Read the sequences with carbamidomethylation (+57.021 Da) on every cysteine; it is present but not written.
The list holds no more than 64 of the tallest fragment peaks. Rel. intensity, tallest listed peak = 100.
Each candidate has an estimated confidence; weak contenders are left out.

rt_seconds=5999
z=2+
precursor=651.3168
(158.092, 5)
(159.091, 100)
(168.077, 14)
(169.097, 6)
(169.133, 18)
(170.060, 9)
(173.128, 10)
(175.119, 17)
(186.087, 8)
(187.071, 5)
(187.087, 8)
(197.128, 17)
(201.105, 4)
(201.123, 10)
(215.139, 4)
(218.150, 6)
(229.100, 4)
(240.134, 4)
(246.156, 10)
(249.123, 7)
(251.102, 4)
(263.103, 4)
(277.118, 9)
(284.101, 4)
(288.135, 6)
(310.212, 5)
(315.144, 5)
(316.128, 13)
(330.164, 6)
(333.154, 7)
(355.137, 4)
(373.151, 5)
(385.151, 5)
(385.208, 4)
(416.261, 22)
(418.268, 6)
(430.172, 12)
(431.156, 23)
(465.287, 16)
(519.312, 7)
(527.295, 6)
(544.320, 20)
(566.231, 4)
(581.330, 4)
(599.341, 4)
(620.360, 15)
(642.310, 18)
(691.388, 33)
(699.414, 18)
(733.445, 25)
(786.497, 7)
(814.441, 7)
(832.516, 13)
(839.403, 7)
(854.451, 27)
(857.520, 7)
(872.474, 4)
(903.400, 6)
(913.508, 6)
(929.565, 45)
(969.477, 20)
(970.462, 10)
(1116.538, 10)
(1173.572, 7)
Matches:
1) QGFDYFQGIAR [almost certain]
PTMs: none
Intensity explained: 37%
Backbone bonds with an ion: 9 of 10
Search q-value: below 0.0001
Protein match: Cupin type-2 domain-containing protein (SPO1784, Q5LSI4)
Location: 22-32
Measured neutral mass: 1300.619 Da
Residues the ladder does not order: G8-I9
What each peak is: 175.119 (y1), 246.156 (y2), 416.261 (y4), 544.320 (y5), 691.388 (y6), 854.451 (y7), 969.477 (y8), 1116.538 (y9), 1173.572 (y10), 186.087 (b2), 333.154 (b3), 527.295 (y5-NH3), 168.077 (b2-H2O), 315.144 (b3-H2O), 316.128 (b3-NH3), 430.172 (b4-H2O), 431.156 (b4-NH3), 158.092 (a2), 642.310 (p-H2O++)
Looks chimeric with: ADWPVLTTSIAK, charge 2, m/z 651.36; its peaks: 187.071 (b2), 218.150 (y2), 373.151 (b3), 418.268 (y4), 519.312 (y5), 620.360 (y6), 733.445 (y7), 832.516 (y8), 929.565 (y9)

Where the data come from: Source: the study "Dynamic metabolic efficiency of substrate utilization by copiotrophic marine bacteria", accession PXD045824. Species listed for the study: Alteromonas macleodii and Ruegeria pomeroyi DSS-3. Proteolytic enzyme: trypsin. Mass spectrometer: Orbitrap Fusion.